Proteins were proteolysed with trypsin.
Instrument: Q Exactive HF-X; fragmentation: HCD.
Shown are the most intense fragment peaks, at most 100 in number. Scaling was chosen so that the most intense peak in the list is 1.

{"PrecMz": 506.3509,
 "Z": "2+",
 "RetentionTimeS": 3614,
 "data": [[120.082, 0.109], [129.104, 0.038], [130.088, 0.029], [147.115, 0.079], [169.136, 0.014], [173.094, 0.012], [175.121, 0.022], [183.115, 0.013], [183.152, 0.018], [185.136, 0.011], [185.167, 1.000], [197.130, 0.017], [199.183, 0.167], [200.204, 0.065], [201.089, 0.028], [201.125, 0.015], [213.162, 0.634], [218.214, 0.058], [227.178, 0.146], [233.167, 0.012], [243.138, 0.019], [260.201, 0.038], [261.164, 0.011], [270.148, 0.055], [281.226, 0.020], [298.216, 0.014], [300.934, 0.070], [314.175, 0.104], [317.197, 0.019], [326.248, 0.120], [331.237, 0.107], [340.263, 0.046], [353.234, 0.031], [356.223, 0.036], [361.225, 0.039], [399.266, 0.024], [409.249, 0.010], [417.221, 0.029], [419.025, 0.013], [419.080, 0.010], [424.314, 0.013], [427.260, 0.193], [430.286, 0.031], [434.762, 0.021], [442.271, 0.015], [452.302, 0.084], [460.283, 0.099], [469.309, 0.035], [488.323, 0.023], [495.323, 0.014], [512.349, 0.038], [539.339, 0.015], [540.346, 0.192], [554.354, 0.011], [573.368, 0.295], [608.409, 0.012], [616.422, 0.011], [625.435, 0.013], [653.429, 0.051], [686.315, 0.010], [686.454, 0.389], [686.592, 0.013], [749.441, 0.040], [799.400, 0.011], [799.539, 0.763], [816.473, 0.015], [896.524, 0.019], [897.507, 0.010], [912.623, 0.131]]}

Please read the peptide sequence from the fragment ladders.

For precursor m/z 506.3509 and charge 2+: neutral mass 1010.687 Da.

y ladder, read from the C-terminal end, beginning with water plus a proton (19.018):
y1 147.115: +128.097 = K
y2 260.201: +113.086 = L/I
y3 331.237: +71.036 = A
y4 460.283: +129.046 = E
y5 573.368: +113.085 = L/I
y6 686.454: +113.086 = L/I
y7 799.539: +113.085 = L/I
y8 912.623: +113.084 = L/I
From the last y ion to the intact peptide (MH+): 99.07 = V

Series: b; read from: N-terminus; start: a proton (1.007):
b2 213.162: +212.155 = tentatively L/I + V, order unknown
b3 326.248: +113.086 = L/I

The matched peptide reads VLLLIEAIK and has a calculated mass of 1010.674 Da. Telling L from I takes more than these masses.

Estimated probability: 0.99
Annotated peaks: {"y1": 147.115, "y2": 260.201, "y3": 331.237, "y4": 460.283, "y5": 573.368, "y6": 686.454, "y7": 799.539, "y8": 912.623, "b2": 213.162, "b3": 326.248, "y1-H2O": 129.104, "y1-NH3": 130.088, "y4-H2O": 442.271, "a2": 185.167, "int EA-CO": 173.094, "int LL-CO": 199.183, "int EA": 201.089, "int LL": 227.178, "int IE": 243.138, "int IEA": 314.175, "int LLL": 340.263, "int LIE": 356.223, "int LIEA": 427.260, "int LLIE": 469.309}